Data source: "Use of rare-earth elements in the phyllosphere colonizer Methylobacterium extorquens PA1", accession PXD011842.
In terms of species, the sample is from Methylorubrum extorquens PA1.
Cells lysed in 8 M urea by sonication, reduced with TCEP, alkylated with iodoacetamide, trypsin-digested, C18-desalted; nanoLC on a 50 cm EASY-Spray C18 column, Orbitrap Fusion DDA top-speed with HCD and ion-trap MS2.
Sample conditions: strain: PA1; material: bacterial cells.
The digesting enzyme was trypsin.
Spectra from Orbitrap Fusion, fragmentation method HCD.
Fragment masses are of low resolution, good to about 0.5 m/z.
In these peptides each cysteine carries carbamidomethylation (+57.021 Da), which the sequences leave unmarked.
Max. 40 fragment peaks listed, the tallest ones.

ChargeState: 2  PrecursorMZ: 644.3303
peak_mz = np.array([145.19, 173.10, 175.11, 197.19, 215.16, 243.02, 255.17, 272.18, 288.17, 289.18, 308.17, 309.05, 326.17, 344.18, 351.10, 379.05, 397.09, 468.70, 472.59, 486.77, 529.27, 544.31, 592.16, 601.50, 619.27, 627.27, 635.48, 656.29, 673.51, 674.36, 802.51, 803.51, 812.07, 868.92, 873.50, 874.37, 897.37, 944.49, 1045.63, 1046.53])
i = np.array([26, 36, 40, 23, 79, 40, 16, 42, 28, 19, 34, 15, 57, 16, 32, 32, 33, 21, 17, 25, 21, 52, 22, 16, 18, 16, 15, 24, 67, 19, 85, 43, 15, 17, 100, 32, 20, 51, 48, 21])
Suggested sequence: ELTAAEEQQLR [99%]
Modified residues: none
Molecular formula: C53H90N16O21
Intensity explained: 64%
Cleavages seen: 8 of 10
Order taken from the database: E1-L2
Fragment ions:
m/z 175.11: y1
m/z 215.16: a2
m/z 243.02: b2
m/z 288.17: y2
m/z 326.17: b3-H2O
m/z 344.18: b3
m/z 397.09: b4-H2O
m/z 544.31: y4
m/z 635.48: precursor-H2O^2
m/z 656.29: y5-NH3
m/z 673.51: y5
m/z 674.36: y5 isotope
m/z 802.51: y6
m/z 803.51: y6 isotope
m/z 873.50: y7
m/z 874.37: y7 isotope
m/z 944.49: y8
m/z 1045.63: y9
m/z 1046.53: y9 isotope